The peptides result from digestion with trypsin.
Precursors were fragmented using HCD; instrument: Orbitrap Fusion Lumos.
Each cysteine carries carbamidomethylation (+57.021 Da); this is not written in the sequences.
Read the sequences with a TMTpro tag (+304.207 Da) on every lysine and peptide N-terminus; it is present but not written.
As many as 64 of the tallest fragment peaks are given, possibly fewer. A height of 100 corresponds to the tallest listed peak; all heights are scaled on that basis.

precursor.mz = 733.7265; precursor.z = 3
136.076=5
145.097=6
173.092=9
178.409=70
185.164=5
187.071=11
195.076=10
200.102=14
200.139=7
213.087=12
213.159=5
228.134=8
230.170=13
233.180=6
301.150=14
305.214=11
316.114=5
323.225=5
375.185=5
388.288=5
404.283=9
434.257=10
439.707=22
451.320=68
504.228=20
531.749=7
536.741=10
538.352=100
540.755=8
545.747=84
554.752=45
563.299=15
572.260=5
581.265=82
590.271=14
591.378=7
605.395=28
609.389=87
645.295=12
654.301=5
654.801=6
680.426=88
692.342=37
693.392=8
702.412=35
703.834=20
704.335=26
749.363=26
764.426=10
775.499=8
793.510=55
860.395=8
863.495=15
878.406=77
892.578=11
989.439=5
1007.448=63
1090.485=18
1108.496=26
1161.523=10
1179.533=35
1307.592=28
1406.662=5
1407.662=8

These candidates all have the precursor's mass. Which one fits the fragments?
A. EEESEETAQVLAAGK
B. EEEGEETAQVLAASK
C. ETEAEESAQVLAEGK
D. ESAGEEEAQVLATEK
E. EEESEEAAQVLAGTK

Choose B, EEEGEETAQVLAASK.

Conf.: 99%
Assigned peaks: TA-CO internal (145.097); TA internal (173.092); VL-CO internal (185.164); EG internal (187.071); AQ internal (200.102); QV-CO internal (200.139); VL internal (213.159); QV internal (228.134); TAQ internal (301.150); whole tag (305.214); EEG internal (316.114); b1+ (434.257); y1+ (451.320); y2+ (538.352); b2+ (563.299); y3-H2O+ (591.378); y3+ (609.389); y4+ (680.426); b3+ (692.342); b4+ (749.363); y5-H2O+ (775.499); y5+ (793.510); b5-H2O+ (860.395); b5+ (878.406); y6+ (892.578); b6-H2O+ (989.439); b6+ (1007.448); b7-H2O+ (1090.485); b7+ (1108.496); b8-H2O+ (1161.523); b8+ (1179.533); b9+ (1307.592); b10+ (1406.662); b10+ M+1 (1407.662)